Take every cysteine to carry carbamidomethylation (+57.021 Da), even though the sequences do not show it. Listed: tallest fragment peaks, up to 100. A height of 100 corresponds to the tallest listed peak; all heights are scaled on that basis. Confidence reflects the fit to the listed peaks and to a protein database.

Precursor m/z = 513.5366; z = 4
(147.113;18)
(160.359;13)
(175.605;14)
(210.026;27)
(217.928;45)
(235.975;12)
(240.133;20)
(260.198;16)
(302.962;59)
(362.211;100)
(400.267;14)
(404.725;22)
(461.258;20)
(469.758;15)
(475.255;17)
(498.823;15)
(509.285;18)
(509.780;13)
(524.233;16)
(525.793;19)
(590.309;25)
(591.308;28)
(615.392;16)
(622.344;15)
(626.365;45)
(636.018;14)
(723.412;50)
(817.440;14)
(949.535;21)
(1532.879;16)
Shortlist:
1. ARSDKLHELEKENLQLK: 90%
Mods: none; Theoretical neutral mass: 2050.1171 Da; Precursor error: +0.1 ppm; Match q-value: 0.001; Protein: Girdin (CCDC88A, Q3V6T2); Location: 372-388; Neutral mass: 2050.117 Da; Order not shown by the fragments: A1-H7, E8-L9, K11-E12, N13-Q15
Interpreted peaks: 147.113 y1, 260.198 y2, 615.392 y5, 622.344 y10++, 404.725 b7++, 525.793 b9++, 590.309 b10++, 509.285 prec-NH3++++

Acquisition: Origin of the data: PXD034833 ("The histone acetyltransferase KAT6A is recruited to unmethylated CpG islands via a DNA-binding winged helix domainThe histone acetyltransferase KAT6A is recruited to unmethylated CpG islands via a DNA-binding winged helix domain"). Taxonomy: Homo sapiens. The sample: strain: HEK293; material: cells; extract: FLAG immunoprecipitation. Peptides were produced with trypsin as the protease. Tandem mass spectra were obtained on Q Exactive HF by means of HCD fragmentation.